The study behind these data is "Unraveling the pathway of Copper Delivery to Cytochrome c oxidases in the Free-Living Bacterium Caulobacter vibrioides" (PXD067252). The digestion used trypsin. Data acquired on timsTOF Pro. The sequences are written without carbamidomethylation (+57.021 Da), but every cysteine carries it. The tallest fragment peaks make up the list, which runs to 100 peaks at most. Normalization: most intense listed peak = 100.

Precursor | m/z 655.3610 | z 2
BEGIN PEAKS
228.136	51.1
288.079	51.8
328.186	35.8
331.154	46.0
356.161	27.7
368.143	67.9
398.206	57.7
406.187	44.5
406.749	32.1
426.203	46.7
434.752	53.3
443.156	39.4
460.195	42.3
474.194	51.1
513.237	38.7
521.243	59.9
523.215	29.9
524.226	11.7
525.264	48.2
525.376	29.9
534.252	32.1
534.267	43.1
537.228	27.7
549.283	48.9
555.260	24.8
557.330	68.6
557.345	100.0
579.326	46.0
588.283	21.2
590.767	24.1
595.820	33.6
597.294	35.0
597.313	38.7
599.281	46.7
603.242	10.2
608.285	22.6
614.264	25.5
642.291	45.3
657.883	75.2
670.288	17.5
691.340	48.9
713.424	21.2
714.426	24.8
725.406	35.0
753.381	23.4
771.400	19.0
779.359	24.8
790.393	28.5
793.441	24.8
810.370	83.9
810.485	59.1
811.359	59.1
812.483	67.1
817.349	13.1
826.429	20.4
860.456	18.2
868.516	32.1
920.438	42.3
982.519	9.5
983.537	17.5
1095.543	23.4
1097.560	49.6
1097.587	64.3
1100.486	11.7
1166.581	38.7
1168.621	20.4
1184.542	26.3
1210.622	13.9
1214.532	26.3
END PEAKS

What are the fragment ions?
557.345: y(5)
713.424: y(7)
810.485: y(8)
982.519: y(10)
1097.560: y(11)
549.283: y(11)^2
1210.622: y(12)
328.186: b(3)
597.294: b(6)
753.381: b(8)
793.441: y(8)-17
597.313: y(12)-17^2

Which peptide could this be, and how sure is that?
VIDN[Deamidated]GPGVPATLR
Posterior probability: 0.95
Alternatives: -

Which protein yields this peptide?
histidine kinase (CCNA_01814, A0A0H3C7H1), residues 300 to 312.

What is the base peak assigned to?
mz=557.345; ion=y(5); description=the last 5 residues (PATLR), charge 1+

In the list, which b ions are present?
b3, b6 and b8.

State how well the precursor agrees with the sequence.
By calculation the m/z is 655.3592, which means an error of +2.8 ppm.